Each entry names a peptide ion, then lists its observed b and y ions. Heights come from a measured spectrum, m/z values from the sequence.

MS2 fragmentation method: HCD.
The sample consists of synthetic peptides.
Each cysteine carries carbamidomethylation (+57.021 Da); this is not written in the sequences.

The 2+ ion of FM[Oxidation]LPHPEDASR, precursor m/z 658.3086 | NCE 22
175.119, 4 y1
295.111, 52 b2
333.188, 23 y3
406.188, 10 y7^2
408.195, 36 b3
454.715, 47 y8^2
511.257, 32 y9^2
584.774, 9 y10^2
642.307, 25 b5
674.310, 65 y6
811.369, 5 y7
908.422, 100 y8
983.429, 10 b8
1021.506, 13 y9

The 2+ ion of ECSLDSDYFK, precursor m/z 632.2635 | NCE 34
147.113, 33 y1
290.081, 20 b2
294.181, 64 y2
377.113, 5 b3
457.245, 47 y3
567.742, 2 y9^2
572.271, 17 y4
659.304, 58 y5
774.330, 100 y6
887.415, 32 y7
974.447, 68 y8
1134.477, 2 y9

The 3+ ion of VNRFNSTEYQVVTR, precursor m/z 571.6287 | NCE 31
175.119, 13 y1
188.121, 1 y3^2
214.119, 2 b2
237.655, 1 y4^2
276.167, 19 y2
301.685, 2 y5^2
316.169, 3 b5^2
359.685, 3 b6^2
370.220, 7 b3
375.235, 64 y3
383.216, 6 y6^2
410.209, 1 b7^2
474.303, 100 y4
474.730, 5 b8^2
517.288, 4 b4
556.262, 4 b9^2
602.362, 76 y5
620.291, 3 b10^2
631.331, 22 b5
669.826, 2 b11^2
718.363, 15 b6
719.360, 5 b12^2
750.384, 3 y12^2
765.425, 71 y6
807.405, 9 y13^2
819.411, 15 b7
894.468, 35 y7
948.453, 75 b8
995.516, 7 y8
1082.548, 1 y9
1111.517, 11 b9
1239.575, 6 b10

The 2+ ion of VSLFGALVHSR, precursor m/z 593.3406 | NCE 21
175.119, 4 y1
187.108, 15 b2
262.151, 19 y2
300.192, 24 b3
370.214, 6 y7^2
399.210, 38 y3
443.748, 51 y8^2
447.260, 17 b4
498.278, 40 y4
500.290, 95 y9^2
543.806, 57 y10^2
575.319, 13 b6
611.362, 38 y5
682.399, 22 y6
688.403, 12 b7
739.421, 100 y7
787.471, 7 b8
886.489, 61 y8
924.530, 9 b9
999.573, 12 y9
1011.562, 3 b10
1086.605, 3 y10

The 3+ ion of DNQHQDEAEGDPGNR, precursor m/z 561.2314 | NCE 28
175.119, 2 y1
222.122, 31 y4^2
230.077, 3 b2
279.635, 2 y5^2
289.162, 1 y2
308.146, 1 y6^2
312.130, 1 b5^2
346.183, 6 y3
369.644, 3 b6^2
372.667, 1 y7^2
408.186, 2 y8^2
434.165, 9 b7^2
443.236, 100 y4
469.684, 12 b8^2
495.195, 2 b4
534.205, 8 b9^2
558.263, 6 y5
562.716, 3 b10^2
615.284, 35 y6
620.229, 4 b11^2
623.253, 4 b5
662.779, 1 y12^2
726.809, 1 y13^2
738.280, 7 b6
744.327, 20 y7
815.364, 8 y8
867.323, 18 b7
938.360, 18 b8
944.407, 1 y9
1067.402, 3 b9
1124.424, 1 b10
1239.451, 5 b11